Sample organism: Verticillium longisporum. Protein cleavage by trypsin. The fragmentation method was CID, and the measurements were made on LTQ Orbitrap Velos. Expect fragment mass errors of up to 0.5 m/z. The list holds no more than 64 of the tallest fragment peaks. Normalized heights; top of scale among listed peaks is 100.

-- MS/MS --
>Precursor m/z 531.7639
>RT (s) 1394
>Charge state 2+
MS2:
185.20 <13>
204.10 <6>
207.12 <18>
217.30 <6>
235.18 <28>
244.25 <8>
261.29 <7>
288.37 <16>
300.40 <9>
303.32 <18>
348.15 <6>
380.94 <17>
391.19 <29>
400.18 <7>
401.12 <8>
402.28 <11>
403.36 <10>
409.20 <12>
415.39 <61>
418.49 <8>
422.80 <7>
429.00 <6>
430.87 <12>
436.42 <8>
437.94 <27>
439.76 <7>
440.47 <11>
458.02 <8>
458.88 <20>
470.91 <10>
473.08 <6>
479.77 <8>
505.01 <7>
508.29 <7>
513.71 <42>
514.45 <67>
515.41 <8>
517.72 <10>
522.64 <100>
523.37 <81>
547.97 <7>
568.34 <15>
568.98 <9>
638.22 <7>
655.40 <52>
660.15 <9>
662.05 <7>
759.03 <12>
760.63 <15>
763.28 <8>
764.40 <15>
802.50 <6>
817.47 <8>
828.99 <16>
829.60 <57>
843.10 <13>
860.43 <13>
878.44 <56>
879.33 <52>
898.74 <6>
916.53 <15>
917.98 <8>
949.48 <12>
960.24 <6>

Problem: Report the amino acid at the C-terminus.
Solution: It is lysine (K).

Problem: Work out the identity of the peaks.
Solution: 204.10 = y2; 763.28 = y7; 878.44 = y8; 439.76 = y8²⁺; 949.48 = y9; 185.20 = b2; 300.40 = b3; 401.12 = b4; 916.53 = b9; 860.43 = y8-H2O; 522.64 = precursor-H2O²⁺

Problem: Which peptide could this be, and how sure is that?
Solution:
1) LADTNSWAGK - almost certain, 99%